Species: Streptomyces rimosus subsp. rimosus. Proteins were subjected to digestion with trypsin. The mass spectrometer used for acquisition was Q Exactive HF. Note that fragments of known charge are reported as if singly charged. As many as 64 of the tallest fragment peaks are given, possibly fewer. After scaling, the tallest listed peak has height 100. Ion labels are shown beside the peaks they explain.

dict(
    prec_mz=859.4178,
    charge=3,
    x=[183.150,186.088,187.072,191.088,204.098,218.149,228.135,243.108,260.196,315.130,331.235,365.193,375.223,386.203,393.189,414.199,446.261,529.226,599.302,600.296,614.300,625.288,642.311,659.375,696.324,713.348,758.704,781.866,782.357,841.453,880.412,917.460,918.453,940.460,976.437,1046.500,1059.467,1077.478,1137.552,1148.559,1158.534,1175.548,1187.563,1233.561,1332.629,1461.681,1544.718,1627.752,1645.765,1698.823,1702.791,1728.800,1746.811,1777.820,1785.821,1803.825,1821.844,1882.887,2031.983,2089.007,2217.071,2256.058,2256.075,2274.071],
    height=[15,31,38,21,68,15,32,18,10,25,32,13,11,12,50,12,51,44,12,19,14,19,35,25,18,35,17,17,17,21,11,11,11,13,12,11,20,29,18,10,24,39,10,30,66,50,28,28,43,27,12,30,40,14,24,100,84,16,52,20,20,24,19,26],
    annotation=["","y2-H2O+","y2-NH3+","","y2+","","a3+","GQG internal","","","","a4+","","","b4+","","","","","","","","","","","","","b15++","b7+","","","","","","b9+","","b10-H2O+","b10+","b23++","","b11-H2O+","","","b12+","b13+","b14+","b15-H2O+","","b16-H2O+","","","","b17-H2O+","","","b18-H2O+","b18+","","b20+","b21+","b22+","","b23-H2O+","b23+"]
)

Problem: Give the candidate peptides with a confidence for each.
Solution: TPGHPEYGHTVGVETTTGPLGQGVAN
Confidence: confident

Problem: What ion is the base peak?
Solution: Assignment for m/z 1803.825: b18-H2O+, i.e. the first 18 residues (TPGHPEYGHTVGVETTTG), charge 1+ after loss of water.

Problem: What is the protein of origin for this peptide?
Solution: Transketolase (tkt, A0ABY3Z9W4), residues 109 to 134.

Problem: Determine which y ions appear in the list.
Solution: y2.

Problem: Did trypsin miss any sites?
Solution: Zero.